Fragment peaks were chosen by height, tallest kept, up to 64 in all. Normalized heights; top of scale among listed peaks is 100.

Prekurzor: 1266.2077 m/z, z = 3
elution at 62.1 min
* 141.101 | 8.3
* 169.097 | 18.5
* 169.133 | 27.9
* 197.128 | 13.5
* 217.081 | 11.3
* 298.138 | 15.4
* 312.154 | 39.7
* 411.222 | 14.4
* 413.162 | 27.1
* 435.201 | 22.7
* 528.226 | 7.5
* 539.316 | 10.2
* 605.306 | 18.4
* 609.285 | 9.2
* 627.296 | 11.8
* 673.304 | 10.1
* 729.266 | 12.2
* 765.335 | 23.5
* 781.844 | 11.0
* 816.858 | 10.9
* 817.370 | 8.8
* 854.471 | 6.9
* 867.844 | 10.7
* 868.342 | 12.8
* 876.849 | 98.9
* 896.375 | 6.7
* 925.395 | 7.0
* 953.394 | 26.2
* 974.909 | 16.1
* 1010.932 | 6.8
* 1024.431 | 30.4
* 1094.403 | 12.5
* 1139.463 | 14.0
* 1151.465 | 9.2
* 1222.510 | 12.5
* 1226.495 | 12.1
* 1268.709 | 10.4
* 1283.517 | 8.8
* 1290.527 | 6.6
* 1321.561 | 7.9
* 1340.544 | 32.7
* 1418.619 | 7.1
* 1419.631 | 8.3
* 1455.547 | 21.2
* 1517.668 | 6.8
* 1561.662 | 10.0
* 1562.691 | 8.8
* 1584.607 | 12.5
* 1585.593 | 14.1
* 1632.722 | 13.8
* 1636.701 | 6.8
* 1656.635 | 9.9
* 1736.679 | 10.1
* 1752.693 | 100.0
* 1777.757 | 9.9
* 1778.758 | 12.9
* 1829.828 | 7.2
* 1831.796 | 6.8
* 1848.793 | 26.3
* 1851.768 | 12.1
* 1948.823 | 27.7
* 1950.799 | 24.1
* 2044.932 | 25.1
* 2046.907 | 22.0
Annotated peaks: 435.201: y3, 605.306: y5, 765.335: y6, 896.375: y7, 953.394: y8, 1024.431: y9, 1139.463: y10, 1226.495: y11, 1283.517: y12, 1340.544: y13, 1455.547: y14, 1584.607: y15, 1752.693: y17, 876.849: y17^2, 1851.768: y18, 1948.823: y19, 974.909: y19^2, 217.081: b2, 528.226: b5, 627.296: b6, 1561.662: b14, 1777.757: b16, 1848.793: b17, 2044.932: b19, 867.844: y17-H2O^2, 868.342: y17-NH3^2, 609.285: b6-H2O, 141.101: AP-CO internal, 169.097: AP internal, 169.133: PV-CO internal, 197.128: PV internal, 298.138: EAP internal, 312.154: PVD internal, 411.222: PVDV internal, 539.316: PVDVK internal, 1778.758: b16 isotope
Peptide: SEPVDVKPFASC(+57.02)EDSEAPVPAEDGGSDAGMC(+57.02)GLC(+57.02)QK [99%]
Monoisotopic mass: 3795.6008 Da
Share of listed intensity explained: 72%
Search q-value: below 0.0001
From protein: PAS domain-containing serine/threonine-protein kinase (PASK, Q96RG2)
Protein positions: 535-570
Organism: Homo sapiens

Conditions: The sample was obtained from Homo sapiens. Sample conditions: strain: RPTEC/TERT1; material: renal proximal tubular epithelial cells; genotype: APEX2 only; extract: streptavidin enrichment of biotinylated proteins. Digestion was done with trypsin. Source instrument: Q Exactive.